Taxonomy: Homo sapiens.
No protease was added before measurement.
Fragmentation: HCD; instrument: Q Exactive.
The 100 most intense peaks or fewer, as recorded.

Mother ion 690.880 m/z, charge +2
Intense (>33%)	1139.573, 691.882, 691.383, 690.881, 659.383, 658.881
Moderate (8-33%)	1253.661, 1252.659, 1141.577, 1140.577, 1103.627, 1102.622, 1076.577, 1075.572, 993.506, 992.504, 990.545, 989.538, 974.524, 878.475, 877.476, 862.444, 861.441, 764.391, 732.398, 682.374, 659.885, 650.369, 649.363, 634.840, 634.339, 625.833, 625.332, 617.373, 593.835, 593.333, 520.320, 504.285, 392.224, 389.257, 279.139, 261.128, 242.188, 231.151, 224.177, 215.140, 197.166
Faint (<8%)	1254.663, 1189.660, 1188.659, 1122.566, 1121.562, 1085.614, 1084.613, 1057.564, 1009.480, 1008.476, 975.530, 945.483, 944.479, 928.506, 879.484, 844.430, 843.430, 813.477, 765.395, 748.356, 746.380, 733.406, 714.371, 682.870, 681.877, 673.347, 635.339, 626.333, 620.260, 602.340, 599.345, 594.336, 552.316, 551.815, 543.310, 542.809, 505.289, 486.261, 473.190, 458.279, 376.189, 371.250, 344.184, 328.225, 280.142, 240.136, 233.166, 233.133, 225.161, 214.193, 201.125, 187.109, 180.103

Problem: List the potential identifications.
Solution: KLFDLDEKLM[Oxidation]L (99%)

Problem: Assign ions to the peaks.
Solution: 279.139 is y2, 392.224 is y3, 520.320 is y4, 649.363 is y5, 764.391 is y6, 877.476 is y7, 992.504 is y8, 1139.573 is y9, 1252.659 is y10, 242.188 is b2, 389.257 is b3, 504.285 is b4, 617.373 is b5, 732.398 is b6, 861.441 is b7, 989.538 is b8, 1102.622 is b9, 551.815 is b9^2, 625.332 is b10^2, 215.140 is y2-CH4SO, 261.128 is y2-H2O, 328.225 is y3-CH4SO, 746.380 is y6-H2O, 813.477 is y7-CH4SO, 928.506 is y8-CH4SO, 1075.572 is y9-CH4SO, 1121.562 is y9-H2O, 1188.659 is y10-CH4SO, 224.177 is b2-H2O, 225.161 is b2-NH3, 371.250 is b3-H2O, 843.430 is b7-H2O, 1084.613 is b9-H2O, 542.809 is b9-H2O^2, 214.193 is a2, 658.881 is prec-CH4SO^2, 681.877 is prec-H2O^2, 690.881 is prec^2, 376.189 is int. LFD, 473.190 is int. DLDE, 486.261 is int. LDEK, 280.142 is y2+i, 505.289 is b4+i, 543.310 is b9-H2O^2+i, 552.316 is b9^2+i, 625.833 is b10^2+i, 626.333 is b10^2+2i, 650.369 is y5+i, 659.383 is prec-CH4SO^2+i, 659.885 is prec-CH4SO^2+2i, 691.383 is prec^2+i, 691.882 is prec^2+2i, 733.406 is b6+i, 765.395 is y6+i, 844.430 is b7-H2O+i, 862.444 is b7+i, 878.475 is y7+i, 879.484 is y7+2i, 990.545 is b8+i, 993.506 is y8+i, 1076.577 is y9-CH4SO+i, 1085.614 is b9-H2O+i, 1103.627 is b9+i, 1122.566 is y9-H2O+i, 1140.577 is y9+i, 1141.577 is y9+2i, 1189.660 is y10-CH4SO+i, 1253.661 is y10+i, 1254.663 is y10+2i

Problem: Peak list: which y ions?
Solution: y2, y3, y4, y5, y6, y7, y8, y9 and y10.

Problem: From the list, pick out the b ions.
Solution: b2, b3, b4, b5, b6, b7, b8, b9 and b10.

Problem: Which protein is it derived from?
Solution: Protein SAAL1 (SAAL1, Q96ER3), residues 209 to 219.

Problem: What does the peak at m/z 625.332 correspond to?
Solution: m/z: 625.332 | Ion: b10^2 | Description: the first 10 residues (KLFDLDEKLM), charge 2+